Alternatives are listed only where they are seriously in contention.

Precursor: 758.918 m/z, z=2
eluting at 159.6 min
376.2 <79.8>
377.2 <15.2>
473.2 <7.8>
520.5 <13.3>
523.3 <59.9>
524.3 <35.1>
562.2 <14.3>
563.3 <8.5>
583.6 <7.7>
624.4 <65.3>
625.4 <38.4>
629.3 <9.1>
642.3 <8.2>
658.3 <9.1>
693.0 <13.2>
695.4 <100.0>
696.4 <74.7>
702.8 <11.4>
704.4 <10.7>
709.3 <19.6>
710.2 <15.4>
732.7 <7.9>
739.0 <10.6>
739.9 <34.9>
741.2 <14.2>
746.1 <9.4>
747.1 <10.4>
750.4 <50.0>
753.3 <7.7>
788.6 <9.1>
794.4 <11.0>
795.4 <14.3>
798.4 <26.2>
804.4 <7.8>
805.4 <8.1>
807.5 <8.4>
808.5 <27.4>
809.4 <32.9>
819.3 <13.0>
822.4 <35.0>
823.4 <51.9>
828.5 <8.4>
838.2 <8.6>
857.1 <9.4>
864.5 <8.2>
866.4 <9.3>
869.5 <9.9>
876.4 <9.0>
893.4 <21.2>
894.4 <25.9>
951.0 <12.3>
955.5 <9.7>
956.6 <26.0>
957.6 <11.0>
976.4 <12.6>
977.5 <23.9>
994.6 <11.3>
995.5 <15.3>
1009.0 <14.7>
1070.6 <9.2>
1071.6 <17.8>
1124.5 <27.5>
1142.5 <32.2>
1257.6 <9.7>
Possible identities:
1) IFGEDFIATFK[+229.1629]: very high
PTMs: a TMT 6/10/11-plex tag on K11 | Formula: C71[13C]4H110N13[15N]O19 | Calculated monoisotopic mass: 1515.8176 Da | Matched intensity: 37% | Cleavages seen: 7 of 10 | Organism: Homo sapiens | Neutral mass: 1515.821 Da | Stretches of unproven order: I1-E4
Peaks accounted for:
m/z 376.2: y1
m/z 523.3: y2
m/z 624.4: y3
m/z 695.4: y4
m/z 808.5: y5
m/z 955.5: y6
m/z 1070.6: y7
m/z 562.2: b5
m/z 709.3: b6
m/z 822.4: b7
m/z 893.4: b8
m/z 994.6: b9
m/z 804.4: b7-H2O
m/z 976.4: b9-H2O
m/z 794.4: a7
m/z 377.2: y1 iso1

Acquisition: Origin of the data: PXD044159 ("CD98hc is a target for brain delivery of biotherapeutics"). Biological source: Homo sapiens. enzyme=trypsin. These are CID spectra acquired on Orbitrap Fusion. The fragment scans are low resolution (about ±0.5 m/z).